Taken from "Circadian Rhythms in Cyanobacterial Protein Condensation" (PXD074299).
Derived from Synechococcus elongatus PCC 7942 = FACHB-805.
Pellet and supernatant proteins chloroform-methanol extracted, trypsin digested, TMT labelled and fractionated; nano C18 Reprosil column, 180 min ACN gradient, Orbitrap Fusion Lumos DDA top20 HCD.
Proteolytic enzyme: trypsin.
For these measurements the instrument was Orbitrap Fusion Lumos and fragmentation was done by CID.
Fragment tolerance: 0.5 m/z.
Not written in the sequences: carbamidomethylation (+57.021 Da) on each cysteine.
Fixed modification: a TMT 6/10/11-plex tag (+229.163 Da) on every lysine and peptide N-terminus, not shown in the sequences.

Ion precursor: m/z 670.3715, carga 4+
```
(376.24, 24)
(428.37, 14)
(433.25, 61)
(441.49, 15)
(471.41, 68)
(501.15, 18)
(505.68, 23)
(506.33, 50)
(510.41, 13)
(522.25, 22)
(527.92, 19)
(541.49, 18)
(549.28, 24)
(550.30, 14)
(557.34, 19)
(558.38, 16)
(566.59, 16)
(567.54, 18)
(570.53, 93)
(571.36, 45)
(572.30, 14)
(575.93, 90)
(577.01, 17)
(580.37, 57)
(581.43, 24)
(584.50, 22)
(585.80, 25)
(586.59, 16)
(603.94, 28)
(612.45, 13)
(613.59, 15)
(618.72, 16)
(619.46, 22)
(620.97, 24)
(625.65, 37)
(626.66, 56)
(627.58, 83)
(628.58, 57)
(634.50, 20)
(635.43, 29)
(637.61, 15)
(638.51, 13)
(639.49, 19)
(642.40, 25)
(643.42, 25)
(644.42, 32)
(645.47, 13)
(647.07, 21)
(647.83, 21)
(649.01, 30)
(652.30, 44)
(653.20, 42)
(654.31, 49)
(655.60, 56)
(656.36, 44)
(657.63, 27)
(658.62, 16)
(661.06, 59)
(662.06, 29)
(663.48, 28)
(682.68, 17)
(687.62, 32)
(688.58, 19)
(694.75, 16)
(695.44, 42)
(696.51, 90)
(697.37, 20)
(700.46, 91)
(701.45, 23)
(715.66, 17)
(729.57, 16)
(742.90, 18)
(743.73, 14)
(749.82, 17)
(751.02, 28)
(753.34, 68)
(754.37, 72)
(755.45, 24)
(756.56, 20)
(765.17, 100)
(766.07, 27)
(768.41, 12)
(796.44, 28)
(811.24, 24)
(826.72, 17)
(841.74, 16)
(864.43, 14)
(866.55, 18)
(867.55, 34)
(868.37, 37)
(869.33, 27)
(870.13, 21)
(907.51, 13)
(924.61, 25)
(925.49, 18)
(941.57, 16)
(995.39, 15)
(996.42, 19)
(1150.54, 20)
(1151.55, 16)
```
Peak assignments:
- y1, 376.24
- y2, 433.25
- b6(2+), 471.41
- b2, 501.15
- y3, 580.37
- y3+i, 581.43
- b8(2+), 584.50
- y9(2+), 644.42
- y4, 695.44
- b10(2+), 696.51
- b11(2+), 765.17
- y5, 796.44
- y6 or b6-NH3, 924.61
- b6, 941.57
- y8, 1150.54
- y8+i, 1151.55
Top hit: RDVLIDLLSHHPEQTDFGK
Probability correct: 99%
Elemental formula: C114[13C]8H194N30[15N]2O35
Calculated mass: 2677.4593 Da
Precursor error: -0.9 ppm
Matched intensity: 21%
Measured neutral mass: 2677.457 Da
Residues whose order the peaks leave open: R1-D2, V3-D6, S9-H10, P12-Q14